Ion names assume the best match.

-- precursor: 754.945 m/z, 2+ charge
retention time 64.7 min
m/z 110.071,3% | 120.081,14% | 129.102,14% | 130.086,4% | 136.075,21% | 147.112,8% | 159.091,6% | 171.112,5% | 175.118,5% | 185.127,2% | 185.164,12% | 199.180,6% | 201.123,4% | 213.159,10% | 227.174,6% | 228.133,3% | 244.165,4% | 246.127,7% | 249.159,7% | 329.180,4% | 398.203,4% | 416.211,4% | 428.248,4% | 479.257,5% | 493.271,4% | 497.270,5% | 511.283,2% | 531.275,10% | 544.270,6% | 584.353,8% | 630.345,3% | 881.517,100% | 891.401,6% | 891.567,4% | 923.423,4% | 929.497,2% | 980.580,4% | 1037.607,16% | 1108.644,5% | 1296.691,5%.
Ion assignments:
175.118	y1
584.353	y6
881.517	y9
980.580	y10
1037.607	y11
1108.644	y12
213.159	b2
511.283	b6-H2O
185.164	a2
185.127	internal AL
201.123	internal LS
228.133	internal AGV
329.180	internal TAGV
First choice: VLSTAGVPLSPGAALR (0.90)
Mods: none | Chemical formula: C67H117N19O20 | Neutral mass: 1507.875 Da | Order taken from the database: V1-L2, S3-T4, P8-S10, P11-L15

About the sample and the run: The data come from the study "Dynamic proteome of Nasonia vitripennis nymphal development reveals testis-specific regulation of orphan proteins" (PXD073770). Taxon: Nasonia vitripennis. Peptides were generated by digestion with trypsin. Instrument for these spectra: Q Exactive HF.